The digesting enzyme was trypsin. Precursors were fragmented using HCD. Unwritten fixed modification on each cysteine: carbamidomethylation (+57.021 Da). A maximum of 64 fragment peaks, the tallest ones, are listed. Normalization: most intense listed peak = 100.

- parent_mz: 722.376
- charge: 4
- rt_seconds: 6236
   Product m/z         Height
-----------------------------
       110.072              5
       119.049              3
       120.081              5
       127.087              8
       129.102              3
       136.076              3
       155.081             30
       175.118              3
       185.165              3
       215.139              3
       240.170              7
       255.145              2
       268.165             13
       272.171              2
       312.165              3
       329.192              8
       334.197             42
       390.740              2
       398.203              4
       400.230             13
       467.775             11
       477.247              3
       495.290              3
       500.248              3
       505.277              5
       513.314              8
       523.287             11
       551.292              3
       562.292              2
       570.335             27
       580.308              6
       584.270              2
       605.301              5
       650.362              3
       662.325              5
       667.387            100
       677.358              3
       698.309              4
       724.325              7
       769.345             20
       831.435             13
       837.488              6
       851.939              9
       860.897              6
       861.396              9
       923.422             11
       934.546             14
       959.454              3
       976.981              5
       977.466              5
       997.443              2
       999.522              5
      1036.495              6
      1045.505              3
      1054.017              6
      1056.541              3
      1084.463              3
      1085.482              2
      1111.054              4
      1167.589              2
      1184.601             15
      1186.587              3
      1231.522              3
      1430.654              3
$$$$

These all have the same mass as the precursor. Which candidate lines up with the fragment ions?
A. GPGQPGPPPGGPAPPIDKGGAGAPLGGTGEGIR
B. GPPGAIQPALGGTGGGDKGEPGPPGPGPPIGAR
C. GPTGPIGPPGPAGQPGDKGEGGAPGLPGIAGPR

The answer is C, GPTGPIGPPGPAGQPGDKGEGGAPGLPGIAGPR.

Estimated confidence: almost certain
Ions assigned: 175.118 = y_1 +R, 272.171 = y_2 +P, 329.192 = y_3 +G, 400.230 = y_4 +A, 513.314 = y_5 +I, 570.335 = y_6 +G, 667.387 = y_7 +P, 334.197 = y_7++, 390.740 = y_8++ +L, 837.488 = y_9 +G, 934.546 = y_10 +P, 467.775 = y_10++, 851.939 = y_19++, 155.081 = b_2 +GP, 523.287 = b_6, 580.308 = b_7 +G, 677.358 = b_8 +P, 831.435 = b_10 +PG, 999.522 = b_12 +PA, 1056.541 = b_13 +G, 1184.601 = b_14 +Q, 976.981 = b_23++, 1054.017 = b_25++ +PG, 255.145 = y_2-NH3, 312.165 = y_3-NH3, 650.362 = y_7-NH3, 505.277 = b_6-H2O, 562.292 = b_7-H2O, 1045.505 = b_25-NH3++, 127.087 = a_2, 495.290 = a_6, 268.165 = int(GPI), 398.203 = int(PGDK), 477.247 = int(PPGPAG), 584.270 = int(PGDKGE)